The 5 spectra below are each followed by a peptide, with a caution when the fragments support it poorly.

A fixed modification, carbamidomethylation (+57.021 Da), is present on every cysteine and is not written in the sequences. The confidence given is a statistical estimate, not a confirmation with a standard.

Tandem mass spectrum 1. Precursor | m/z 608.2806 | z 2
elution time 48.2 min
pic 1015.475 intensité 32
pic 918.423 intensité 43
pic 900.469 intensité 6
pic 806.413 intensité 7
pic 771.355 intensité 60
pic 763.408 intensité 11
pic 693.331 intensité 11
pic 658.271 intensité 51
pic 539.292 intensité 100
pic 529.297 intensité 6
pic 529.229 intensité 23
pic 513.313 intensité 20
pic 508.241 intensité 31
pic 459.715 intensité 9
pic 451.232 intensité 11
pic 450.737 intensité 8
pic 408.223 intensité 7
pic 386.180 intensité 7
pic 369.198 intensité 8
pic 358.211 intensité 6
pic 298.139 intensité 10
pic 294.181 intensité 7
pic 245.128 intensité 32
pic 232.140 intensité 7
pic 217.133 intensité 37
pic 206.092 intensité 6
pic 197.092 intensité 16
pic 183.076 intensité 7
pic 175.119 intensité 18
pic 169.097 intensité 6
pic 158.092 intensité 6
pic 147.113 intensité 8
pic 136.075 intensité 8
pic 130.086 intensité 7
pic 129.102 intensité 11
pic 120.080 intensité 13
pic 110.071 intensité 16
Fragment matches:
175.119 → y1 +R
232.140 → y2 +G
369.198 → y3 +H
529.229 → y4 +C
658.271 → y5 +E
771.355 → y6 +I
386.180 → y6++
918.423 → y7 +F
459.715 → y7++
1015.475 → y8 +P
508.241 → y8++
298.139 → b3 +(ac)-SAP
158.092 → y1-NH3
183.076 → b2-H2O
169.097 → AP internal
217.133 → PF-CO internal
245.128 → PF internal
358.211 → PFI internal
110.071 → immonium H
120.080 → immonium F
Possible sequences:
- (ac)-SAPFIECHGR [0.99]

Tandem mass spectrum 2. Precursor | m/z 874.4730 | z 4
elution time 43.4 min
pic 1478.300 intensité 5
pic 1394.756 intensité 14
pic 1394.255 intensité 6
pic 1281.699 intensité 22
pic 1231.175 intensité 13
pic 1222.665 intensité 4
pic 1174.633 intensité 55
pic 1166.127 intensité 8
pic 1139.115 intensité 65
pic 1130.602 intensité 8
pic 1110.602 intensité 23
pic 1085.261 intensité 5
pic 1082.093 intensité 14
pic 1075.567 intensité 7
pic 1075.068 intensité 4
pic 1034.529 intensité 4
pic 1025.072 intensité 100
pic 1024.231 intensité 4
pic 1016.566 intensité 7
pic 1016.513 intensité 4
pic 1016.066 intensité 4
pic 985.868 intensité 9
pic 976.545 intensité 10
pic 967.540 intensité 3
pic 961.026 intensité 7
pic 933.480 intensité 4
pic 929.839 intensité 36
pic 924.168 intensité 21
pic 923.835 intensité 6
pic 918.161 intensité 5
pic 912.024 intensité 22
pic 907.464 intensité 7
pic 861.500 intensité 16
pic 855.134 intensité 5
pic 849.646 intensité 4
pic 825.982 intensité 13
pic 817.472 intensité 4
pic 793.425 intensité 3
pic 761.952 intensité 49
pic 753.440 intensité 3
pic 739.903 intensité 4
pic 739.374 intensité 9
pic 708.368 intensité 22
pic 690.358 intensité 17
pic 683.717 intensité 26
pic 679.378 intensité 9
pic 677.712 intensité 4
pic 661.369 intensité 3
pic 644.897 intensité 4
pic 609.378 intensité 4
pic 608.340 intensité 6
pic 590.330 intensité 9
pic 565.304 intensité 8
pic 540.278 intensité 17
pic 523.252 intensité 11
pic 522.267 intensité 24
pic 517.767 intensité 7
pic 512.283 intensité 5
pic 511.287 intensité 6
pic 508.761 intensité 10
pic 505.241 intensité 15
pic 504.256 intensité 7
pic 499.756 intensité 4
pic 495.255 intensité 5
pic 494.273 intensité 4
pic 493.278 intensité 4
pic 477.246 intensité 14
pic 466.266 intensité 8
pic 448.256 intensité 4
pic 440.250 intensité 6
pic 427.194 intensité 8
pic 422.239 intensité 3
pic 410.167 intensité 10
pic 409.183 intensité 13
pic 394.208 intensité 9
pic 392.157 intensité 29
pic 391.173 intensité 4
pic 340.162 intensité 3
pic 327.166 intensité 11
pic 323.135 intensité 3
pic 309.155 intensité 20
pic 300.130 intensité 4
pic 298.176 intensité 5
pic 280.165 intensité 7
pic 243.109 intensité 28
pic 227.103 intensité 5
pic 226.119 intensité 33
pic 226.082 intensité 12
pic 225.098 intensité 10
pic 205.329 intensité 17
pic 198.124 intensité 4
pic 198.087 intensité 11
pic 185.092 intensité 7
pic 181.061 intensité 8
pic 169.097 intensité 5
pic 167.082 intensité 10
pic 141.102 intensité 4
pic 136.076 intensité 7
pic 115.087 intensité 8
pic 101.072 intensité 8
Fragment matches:
609.378 → y11++
644.897 → y12++ +A
761.952 → y14++ +PH
825.982 → y15++ +Q
861.500 → y16++ +A
912.024 → y17++ +T
976.545 → y18++ +E
1025.072 → y19++ +P
683.717 → y19+++
1082.093 → y20++ +N
1110.602 → y21++ +G
1139.115 → y22++ +G
1174.633 → y23++ +A
1231.175 → y24++ +L
1281.699 → y25++ +T
1394.255 → y27++ +PQ
929.839 → y27+++
1478.300 → y29++ +PA
985.868 → y29+++
243.109 → b2 +QN
340.162 → b3 +P
427.194 → b4 +S
540.278 → b5 +L
708.368 → b7 +PA
933.480 → b9 +PQ
1034.529 → b10 +T
753.440 → y14-NH3++
817.472 → y15-NH3++
967.540 → y18-H2O++
1016.066 → y19-H2O++
1016.566 → y19-NH3++
1166.127 → y23-NH3++
1222.665 → y24-NH3++
225.098 → b2-H2O
226.082 → b2-NH3
323.135 → b3-NH3
409.183 → b4-H2O
410.167 → b4-NH3
522.267 → b5-H2O
523.252 → b5-NH3
690.358 → b7-H2O
1016.513 → b10-H2O
101.072 → a1
512.283 → a5
141.102 → PA-CO internal
167.082 → PS-H2O internal
169.097 → PA internal
185.092 → PS internal
198.124 → PQ-CO internal
226.119 → PQ internal
227.103 → PE internal
280.165 → PSL-H2O internal
298.176 → PSL internal
300.130 → AGGN internal
309.155 → PQT-H2O internal
327.166 → PQT internal
394.208 → PAPQ internal
440.250 → PQTL internal
466.266 → PSLPA internal
495.255 → PAPQT internal
511.287 → PQTLA internal
608.340 → PAPQTL internal
1394.756 → y27++ iso1
Possible sequences:
- QNPSLPAPQTLAGGNPETAQPHAGTLPRPRPVPK [0.99]

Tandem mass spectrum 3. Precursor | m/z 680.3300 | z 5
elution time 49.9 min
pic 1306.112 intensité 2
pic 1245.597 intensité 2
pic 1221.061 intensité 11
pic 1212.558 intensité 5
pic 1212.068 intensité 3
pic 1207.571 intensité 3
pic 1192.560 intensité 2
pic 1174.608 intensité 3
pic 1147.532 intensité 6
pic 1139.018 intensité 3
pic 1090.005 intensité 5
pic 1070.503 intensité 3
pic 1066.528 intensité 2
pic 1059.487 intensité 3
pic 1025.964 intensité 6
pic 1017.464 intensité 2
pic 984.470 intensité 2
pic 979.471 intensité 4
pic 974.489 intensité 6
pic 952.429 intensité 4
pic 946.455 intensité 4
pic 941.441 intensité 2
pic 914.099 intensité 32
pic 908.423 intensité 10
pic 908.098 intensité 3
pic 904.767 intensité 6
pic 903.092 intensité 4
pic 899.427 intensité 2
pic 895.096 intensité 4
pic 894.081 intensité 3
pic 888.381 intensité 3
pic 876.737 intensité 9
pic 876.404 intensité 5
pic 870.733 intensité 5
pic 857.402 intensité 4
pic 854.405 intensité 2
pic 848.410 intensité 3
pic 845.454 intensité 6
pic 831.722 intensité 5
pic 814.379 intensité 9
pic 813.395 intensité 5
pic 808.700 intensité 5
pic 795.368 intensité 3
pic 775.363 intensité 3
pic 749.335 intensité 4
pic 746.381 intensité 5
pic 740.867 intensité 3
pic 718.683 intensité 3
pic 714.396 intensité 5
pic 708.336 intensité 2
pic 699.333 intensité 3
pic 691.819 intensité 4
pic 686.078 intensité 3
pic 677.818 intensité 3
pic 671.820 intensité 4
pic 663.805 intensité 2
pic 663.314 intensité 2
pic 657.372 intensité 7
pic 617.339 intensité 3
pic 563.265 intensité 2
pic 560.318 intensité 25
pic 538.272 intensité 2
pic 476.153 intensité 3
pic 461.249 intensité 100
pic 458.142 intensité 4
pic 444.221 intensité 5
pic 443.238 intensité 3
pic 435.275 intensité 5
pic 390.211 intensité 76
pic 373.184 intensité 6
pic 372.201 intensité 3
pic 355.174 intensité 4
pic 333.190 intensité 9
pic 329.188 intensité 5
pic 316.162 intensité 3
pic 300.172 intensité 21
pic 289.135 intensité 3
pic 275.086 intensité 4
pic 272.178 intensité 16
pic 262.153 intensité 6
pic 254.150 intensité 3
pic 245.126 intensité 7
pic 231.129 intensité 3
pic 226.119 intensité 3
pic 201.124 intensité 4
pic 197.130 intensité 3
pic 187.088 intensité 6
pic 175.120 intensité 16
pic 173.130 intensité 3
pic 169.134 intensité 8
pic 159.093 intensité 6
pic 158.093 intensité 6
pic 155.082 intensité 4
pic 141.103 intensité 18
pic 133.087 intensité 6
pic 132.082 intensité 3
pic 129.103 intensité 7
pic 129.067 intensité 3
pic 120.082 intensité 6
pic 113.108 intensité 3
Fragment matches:
175.120 → y1 +R
262.153 → y2 +S
333.190 → y3 +A
390.211 → y4 +G
461.249 → y5 +A
231.129 → y5++
560.318 → y6 +V
657.372 → y7 +P
329.188 → y7++
714.396 → y8 +G
854.405 → y22+++
984.470 → y25+++ +DKF
300.172 → b2 +IW
813.395 → b18+++
158.093 → y1-NH3
245.126 → y2-NH3
316.162 → y3-NH3
372.201 → y4-H2O
373.184 → y4-NH3
443.238 → y5-H2O
444.221 → y5-NH3
1070.503 → y11-H2O
272.178 → a2
129.067 → AG internal
155.082 → GP internal
169.134 → PV-CO internal
197.130 → PV internal
254.150 → GPV internal
538.272 → FDKF internal
120.082 → immonium F
159.093 → immonium W
Possible sequences:
- IWFDKFKYDDAERRFYEQMN(deam)GPVAGASR [0.70]
- IWFDKFKYDDAERRFYEQ(deam)MNGPVAGASR [0.10]
- IWFDKFKYDDAERRFYEQMNGPVAGASR picked at isotope +1 [0.05]

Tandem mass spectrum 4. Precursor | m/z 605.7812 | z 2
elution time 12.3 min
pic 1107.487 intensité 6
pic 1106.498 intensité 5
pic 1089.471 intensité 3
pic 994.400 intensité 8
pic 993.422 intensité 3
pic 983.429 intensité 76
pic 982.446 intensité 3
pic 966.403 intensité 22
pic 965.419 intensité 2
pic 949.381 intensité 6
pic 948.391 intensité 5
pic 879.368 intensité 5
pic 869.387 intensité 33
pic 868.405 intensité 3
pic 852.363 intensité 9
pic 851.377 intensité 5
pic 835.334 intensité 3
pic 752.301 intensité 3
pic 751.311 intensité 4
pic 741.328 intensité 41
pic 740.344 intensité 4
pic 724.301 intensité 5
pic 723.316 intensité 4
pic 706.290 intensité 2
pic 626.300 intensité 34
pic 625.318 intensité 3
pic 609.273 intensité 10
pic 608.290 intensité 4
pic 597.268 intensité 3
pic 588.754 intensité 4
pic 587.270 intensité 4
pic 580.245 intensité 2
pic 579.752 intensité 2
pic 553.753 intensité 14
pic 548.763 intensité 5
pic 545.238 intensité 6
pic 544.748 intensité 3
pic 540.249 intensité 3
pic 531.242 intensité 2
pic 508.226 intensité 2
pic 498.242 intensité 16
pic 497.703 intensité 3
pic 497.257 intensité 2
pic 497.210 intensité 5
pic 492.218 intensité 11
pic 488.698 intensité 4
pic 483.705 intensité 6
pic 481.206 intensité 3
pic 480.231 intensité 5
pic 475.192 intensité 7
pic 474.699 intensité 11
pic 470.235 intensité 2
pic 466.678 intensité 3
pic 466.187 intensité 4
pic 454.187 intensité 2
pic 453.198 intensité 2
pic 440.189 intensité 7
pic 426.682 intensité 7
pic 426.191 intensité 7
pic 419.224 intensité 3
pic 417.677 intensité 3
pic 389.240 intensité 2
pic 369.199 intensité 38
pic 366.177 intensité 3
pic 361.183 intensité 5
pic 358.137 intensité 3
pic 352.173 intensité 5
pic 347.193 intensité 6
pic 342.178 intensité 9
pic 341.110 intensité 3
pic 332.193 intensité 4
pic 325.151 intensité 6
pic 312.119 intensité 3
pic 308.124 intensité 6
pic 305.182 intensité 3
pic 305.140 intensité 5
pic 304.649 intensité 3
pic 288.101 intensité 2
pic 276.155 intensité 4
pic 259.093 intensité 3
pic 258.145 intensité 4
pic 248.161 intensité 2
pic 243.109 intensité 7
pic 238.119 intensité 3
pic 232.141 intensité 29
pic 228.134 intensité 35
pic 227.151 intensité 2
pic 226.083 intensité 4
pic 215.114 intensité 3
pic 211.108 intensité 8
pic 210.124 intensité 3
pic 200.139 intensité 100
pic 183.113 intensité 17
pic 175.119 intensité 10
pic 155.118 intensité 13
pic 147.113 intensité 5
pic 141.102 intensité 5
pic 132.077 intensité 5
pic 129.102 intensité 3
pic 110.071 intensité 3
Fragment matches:
175.119 → y1 +R
232.141 → y2 +G
369.199 → y3 +H
498.242 → y4 +Q(deam)
626.300 → y5 +Q
741.328 → y6 +D
869.387 → y7 +Q
983.429 → y8 +N
492.218 → y8++
548.763 → y9++ +L
228.134 → b2 +NL
342.178 → b3 +N
470.235 → b4 +Q
215.114 → y2-NH3
352.173 → y3-NH3
480.231 → y4-H2O
609.273 → y5-NH3
305.140 → y5-NH3++
723.316 → y6-H2O
724.301 → y6-NH3
851.377 → y7-H2O
852.363 → y7-NH3
426.191 → y7-H2O++
426.682 → y7-NH3++
965.419 → y8-H2O
966.403 → y8-NH3
483.705 → y8-NH3++
540.249 → y9-NH3++
210.124 → b2-H2O
211.108 → b2-NH3
325.151 → b3-NH3
200.139 → a2
597.268 → p-NH3++
243.109 → NQ internal
358.137 → NQD internal
110.071 → immonium H
Possible sequences:
- NLNQDQQ(deam)HGR [0.80]
- NLNQDQ(deam)QHGR [0.15]
Same sequence; the site is what is uncertain.

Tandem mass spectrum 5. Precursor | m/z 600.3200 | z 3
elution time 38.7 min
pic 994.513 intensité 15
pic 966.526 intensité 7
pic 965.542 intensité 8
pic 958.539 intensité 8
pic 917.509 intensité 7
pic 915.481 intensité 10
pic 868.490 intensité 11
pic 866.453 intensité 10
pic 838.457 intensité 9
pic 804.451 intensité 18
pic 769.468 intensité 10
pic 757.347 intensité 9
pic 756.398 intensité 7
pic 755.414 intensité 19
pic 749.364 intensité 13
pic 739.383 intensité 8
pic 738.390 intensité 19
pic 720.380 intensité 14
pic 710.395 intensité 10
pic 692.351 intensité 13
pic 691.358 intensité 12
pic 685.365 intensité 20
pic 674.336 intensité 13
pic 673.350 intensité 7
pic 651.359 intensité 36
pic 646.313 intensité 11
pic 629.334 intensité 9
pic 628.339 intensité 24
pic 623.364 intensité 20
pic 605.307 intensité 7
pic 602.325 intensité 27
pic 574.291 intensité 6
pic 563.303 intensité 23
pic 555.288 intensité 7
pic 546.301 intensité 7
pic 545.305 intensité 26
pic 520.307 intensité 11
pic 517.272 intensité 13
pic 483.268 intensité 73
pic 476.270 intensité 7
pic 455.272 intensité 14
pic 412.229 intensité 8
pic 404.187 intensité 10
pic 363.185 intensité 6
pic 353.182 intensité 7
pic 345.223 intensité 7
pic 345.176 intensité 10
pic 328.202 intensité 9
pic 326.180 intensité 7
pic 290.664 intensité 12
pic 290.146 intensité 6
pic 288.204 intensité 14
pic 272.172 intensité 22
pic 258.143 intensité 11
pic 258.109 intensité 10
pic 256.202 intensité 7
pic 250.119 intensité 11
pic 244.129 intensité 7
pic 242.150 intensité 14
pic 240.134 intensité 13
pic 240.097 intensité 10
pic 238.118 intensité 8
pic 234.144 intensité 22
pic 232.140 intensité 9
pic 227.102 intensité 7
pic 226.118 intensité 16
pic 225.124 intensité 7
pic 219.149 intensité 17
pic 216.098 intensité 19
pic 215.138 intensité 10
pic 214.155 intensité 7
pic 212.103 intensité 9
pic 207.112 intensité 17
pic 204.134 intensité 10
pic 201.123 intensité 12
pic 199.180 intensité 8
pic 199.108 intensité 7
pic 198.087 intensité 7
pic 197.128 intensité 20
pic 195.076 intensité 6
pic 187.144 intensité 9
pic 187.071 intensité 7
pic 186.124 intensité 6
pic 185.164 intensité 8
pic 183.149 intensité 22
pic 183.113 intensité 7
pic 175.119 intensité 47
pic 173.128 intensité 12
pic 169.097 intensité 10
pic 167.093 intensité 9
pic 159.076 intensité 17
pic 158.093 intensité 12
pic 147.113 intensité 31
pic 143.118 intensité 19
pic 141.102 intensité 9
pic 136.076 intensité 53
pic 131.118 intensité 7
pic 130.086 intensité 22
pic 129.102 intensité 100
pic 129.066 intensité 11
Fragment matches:
147.113 → y1 +K
234.144 → y2 +S
363.185 → y3 +E
476.270 → y4 +L
563.303 → y5 +S
691.358 → y6 +Q
804.451 → y7 +L
574.291 → y10++ +SQQ
412.229 → b4
483.268 → b5 +A
290.664 → b6++ +P
651.359 → b7 +A
326.180 → b7++
738.390 → b8 +S
866.453 → b9 +Q
994.513 → b10 +Q
129.102 → y1-H2O
130.086 → y1-NH3
345.176 → y3-H2O
673.350 → y6-H2O
674.336 → y6-NH3
915.481 → y8-NH3
720.380 → b8-H2O
455.272 → a5
623.364 → a7
710.395 → a8
838.457 → a9
240.134 → AAP internal
Possible sequences:
- RPSAAPASQQLQSLESK picked at isotope +1 [0.90]

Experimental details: Organism of origin: Homo sapiens. The sample was digested using trypsin. Fragmentation type: HCD.